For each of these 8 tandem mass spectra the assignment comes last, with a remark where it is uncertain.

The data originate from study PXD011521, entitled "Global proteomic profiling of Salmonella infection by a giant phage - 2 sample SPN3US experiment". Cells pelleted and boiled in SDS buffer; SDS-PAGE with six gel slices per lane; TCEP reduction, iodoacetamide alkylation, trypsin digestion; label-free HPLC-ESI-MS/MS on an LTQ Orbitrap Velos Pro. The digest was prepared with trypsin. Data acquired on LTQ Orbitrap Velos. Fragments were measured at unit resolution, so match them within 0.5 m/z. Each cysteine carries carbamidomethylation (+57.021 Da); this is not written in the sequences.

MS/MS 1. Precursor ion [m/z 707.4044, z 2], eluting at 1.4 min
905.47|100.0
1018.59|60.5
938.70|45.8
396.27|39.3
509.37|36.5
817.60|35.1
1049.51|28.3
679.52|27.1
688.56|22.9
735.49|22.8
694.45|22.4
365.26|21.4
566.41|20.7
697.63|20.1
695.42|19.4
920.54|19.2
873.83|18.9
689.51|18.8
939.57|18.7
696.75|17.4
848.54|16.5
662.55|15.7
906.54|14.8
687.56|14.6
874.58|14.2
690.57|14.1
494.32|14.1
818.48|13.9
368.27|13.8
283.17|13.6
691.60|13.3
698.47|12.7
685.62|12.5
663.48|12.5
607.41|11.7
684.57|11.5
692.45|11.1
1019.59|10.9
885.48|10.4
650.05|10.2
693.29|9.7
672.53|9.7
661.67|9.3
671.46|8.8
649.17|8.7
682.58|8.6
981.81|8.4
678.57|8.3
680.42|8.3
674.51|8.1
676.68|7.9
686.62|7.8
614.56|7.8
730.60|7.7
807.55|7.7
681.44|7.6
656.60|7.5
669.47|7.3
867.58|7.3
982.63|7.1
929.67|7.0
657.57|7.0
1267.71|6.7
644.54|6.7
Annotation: b3 (283.17); y3 (365.26); a4 or y6 2+ (368.27); b4 (396.27); y4 (494.32); b5 (509.37); b6 (566.41); y5 (607.41); y11-H2O 2+ (614.56); b7 (679.52); b7 isotope (680.42); y6 (735.49); b8 (807.55); y7 (848.54); y8 (905.47); y8 isotope (906.54); b9 (920.54); y9 (1018.59); y9 isotope (1019.59); b10 (1049.51); b12 (1267.71)
Assignment: [Delta:H(2)C(2)]-AANIIGIQIEFAK
ID confidence: fairly high, 90%
Observed mass: 1412.794 Da

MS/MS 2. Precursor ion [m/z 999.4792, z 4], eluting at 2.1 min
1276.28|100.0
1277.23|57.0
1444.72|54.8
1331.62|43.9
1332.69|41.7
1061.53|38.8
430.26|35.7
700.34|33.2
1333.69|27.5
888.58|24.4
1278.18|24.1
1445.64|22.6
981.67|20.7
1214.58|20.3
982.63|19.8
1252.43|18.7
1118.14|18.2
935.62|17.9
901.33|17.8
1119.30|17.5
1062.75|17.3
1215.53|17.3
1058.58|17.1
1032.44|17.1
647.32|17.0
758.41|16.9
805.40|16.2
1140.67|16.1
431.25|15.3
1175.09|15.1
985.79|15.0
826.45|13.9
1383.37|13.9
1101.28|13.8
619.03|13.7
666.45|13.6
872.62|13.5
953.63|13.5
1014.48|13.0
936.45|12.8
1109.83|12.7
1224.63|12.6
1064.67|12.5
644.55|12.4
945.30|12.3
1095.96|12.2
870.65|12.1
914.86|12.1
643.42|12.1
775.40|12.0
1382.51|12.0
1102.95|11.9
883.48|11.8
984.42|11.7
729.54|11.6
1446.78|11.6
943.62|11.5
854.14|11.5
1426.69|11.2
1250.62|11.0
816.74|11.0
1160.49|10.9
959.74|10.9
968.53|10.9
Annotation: y3 (430.26); y5 (643.42); b6 (647.32); y6 (700.34); b7 (775.40); b10-H2O (1014.48); b10 (1032.44); b20 2+ (1058.58); y10 (1160.49); b12-H2O (1214.58); y23 2+ (1276.28); b13 (1331.62); b14-H2O (1426.69); b14 (1444.72); b14 isotope (1445.64)
Assignment: VEEFAAQLGSSIVLPCDVAEDASIDSMFAELGNVWPK
ID confidence: fairly high, 85%
Chemical formula: C177H272N42O59S2
Observed mass: 3993.888 Da

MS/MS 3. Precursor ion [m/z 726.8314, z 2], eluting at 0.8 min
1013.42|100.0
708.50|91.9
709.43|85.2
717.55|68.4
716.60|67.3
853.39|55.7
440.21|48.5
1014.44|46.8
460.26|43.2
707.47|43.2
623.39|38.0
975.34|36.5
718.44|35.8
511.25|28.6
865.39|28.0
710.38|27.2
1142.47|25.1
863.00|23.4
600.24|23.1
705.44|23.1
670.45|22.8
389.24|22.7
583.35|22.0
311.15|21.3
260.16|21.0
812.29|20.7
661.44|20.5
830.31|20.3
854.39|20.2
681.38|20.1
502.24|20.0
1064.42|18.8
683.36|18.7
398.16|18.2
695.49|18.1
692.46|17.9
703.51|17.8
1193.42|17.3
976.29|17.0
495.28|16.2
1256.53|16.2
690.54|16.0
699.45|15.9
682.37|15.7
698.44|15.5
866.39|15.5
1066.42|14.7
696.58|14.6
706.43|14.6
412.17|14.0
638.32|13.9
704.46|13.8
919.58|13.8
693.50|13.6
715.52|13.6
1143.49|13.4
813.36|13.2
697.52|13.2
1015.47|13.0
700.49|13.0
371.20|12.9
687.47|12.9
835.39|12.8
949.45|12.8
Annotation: y2 (260.16); b3 (311.15); y3-H2O (371.20); y3 (389.24); a4 (412.17); b4 (440.21); y4 (460.26); b5 (600.24); y5 (623.39); precursor-H2O 2+ (717.55); b7-H2O (812.29); b7-H2O isotope (813.36); b7 (830.31); y7-H2O (835.39); y7 (853.39); y7 isotope (854.39); b8-H2O (975.34); b8-H2O isotope (976.29); y8 (1013.42); y8 isotope (1014.44); b9 (1064.42); y9 (1142.47); y9 isotope (1143.49); b10 (1193.42); y10 (1256.53)
Assignment: [Delta:H(2)C(2)]-LGNECETYAELK
ID confidence: fairly high, 85%
Observed mass: 1451.648 Da

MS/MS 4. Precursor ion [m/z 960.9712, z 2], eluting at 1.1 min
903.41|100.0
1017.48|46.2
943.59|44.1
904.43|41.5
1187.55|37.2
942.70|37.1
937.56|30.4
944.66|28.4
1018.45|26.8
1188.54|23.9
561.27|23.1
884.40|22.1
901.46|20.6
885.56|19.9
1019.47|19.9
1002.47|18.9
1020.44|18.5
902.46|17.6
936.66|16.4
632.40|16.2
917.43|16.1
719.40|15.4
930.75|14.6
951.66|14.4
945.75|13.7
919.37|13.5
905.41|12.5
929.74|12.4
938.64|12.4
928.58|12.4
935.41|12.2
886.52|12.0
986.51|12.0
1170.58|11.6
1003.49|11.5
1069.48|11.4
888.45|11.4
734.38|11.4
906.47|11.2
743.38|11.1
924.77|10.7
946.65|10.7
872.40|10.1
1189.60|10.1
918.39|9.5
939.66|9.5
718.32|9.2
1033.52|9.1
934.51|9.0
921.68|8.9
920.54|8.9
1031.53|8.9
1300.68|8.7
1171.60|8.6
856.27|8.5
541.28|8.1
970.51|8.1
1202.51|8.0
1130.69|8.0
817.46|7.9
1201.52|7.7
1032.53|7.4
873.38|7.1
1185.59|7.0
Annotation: y5 (561.27); y6 (632.40); y7 (719.40); b7 (734.38); y9 (903.41); y10 (1017.48); y11 (1130.69); y12-NH3 (1170.58); y12-NH3 isotope (1171.60); b12-NH3 (1185.59); y12 (1187.55); y12 isotope (1188.54); b12 (1202.51); y13 (1300.68)
Assignment: AIM[Dioxidation]ASDLGLNPSSAGTDIR
ID confidence: very low, 35%
Observed mass: 1919.928 Da

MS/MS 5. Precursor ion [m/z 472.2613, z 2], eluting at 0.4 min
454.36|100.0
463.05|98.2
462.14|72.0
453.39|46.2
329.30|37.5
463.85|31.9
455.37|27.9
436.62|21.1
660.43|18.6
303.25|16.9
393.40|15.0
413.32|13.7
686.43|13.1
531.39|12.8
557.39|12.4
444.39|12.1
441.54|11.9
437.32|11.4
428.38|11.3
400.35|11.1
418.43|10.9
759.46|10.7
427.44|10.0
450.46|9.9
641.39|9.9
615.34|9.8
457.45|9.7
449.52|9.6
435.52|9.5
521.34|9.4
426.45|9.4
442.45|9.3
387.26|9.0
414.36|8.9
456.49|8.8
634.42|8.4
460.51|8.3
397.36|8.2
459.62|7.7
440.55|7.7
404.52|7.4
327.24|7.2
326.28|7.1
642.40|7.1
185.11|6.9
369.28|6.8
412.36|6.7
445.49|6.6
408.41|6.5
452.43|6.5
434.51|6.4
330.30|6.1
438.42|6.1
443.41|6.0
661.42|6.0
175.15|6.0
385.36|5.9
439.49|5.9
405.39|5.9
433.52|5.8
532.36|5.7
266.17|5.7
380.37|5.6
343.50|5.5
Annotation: b2 (185.11); b3-H2O (266.17); y2 (303.25); y6 2+ (380.37); b4 (413.32); y3 (418.43); precursor-H2O 2+ (463.05); y4 (531.39); y4 isotope (532.36); b6 (641.39); y5 (660.43); y5 isotope (661.42); y6 (759.46)
Assignment: [Delta:H(2)C(2)]-ASVEIDRK
ID confidence: low, 60%
Observed mass: 942.508 Da

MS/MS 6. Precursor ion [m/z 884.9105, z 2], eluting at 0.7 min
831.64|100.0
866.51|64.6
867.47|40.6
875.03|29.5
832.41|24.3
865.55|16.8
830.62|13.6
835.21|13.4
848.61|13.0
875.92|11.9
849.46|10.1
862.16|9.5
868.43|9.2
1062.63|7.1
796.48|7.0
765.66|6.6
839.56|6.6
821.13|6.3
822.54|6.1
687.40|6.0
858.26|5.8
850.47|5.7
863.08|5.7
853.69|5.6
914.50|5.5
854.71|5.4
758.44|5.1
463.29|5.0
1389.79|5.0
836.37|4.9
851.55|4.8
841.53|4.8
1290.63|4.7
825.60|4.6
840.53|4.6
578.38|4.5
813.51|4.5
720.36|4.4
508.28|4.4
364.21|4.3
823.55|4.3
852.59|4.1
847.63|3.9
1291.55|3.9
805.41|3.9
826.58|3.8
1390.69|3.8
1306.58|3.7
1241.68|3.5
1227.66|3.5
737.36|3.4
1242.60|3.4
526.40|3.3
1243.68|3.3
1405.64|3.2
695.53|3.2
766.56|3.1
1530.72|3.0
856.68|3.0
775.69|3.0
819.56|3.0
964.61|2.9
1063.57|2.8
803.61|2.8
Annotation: no assignments
Assignment: unassigned
Observed mass: 1767.806 Da

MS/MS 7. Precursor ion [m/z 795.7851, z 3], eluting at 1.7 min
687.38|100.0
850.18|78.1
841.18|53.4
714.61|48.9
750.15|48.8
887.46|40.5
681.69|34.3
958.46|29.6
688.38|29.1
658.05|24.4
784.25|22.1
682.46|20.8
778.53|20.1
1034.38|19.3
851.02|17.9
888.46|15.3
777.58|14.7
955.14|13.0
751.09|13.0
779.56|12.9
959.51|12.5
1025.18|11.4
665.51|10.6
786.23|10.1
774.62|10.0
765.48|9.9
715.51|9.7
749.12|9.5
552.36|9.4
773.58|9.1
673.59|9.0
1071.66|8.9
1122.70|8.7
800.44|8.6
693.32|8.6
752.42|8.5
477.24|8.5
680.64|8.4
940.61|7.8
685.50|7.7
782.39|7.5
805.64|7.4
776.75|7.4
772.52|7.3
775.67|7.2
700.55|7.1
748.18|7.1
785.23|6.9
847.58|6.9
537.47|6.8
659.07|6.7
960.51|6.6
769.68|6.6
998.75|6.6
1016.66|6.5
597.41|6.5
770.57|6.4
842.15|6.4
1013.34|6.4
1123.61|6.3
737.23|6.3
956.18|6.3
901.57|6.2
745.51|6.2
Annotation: y5 (477.24); b10 2+ (537.47); b12 2+ (658.05); b6 (665.51); y7 (687.38); y7 isotope (688.38); b13 2+ (714.61); b14 2+ (750.15); y8-H2O (782.39); y8 (800.44); b16-H2O 2+ (841.18); b16 2+ (850.18); y9 (887.46); y9 isotope (888.46); b18 2+ (955.14); y10 (958.46); y10 isotope (959.51); b19 2+ (998.75); b20-H2O 2+ (1025.18); b20 2+ (1034.38); y11 (1071.66)
Assignment: LPAHM[Oxidation]VPVVLLQLASLPLSAN[Deamidated]GK
ID confidence: medium, 65%
Other candidates: LP[Oxidation]AHMVPVVLLQLASLPLSAN[Deamidated]GK (very low, 10%); LPAH[Oxidation]MVPVVLLQLASLPLSAN[Deamidated]GK (very low, 10%)
The peaks do not settle the modification site.
Observed mass: 2384.333 Da

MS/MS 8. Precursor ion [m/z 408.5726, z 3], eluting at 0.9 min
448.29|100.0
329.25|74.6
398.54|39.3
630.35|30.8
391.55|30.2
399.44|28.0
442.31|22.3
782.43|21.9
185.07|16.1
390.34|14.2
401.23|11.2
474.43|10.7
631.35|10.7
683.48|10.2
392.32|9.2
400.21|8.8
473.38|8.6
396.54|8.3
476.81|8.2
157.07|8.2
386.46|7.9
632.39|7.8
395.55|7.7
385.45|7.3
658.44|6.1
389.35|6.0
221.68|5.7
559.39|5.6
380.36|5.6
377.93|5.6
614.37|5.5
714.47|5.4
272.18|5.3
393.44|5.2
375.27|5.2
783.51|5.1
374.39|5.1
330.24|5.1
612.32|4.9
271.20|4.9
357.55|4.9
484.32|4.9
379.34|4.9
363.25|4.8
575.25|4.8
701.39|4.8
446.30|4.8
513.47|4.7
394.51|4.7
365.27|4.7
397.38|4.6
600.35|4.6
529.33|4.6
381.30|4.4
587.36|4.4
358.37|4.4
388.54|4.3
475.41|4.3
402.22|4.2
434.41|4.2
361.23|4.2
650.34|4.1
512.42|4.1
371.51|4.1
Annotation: y1-H2O (157.07); y2 (272.18); y3 (329.25); b8 2+ (391.55); y4 (442.31); b9 2+ (448.29); b10 2+ (476.81); y10 2+ (513.47); b7 (683.48); b8 (782.43); b8 isotope (783.51)
Assignment: VVGQ[Deamidated]LGQVLGPR
ID confidence: low, 60%
Other candidates: VVGQLGQ[Deamidated]VLGPR (very low, 30%)
The peaks do not settle the modification site.
Observed mass: 1222.696 Da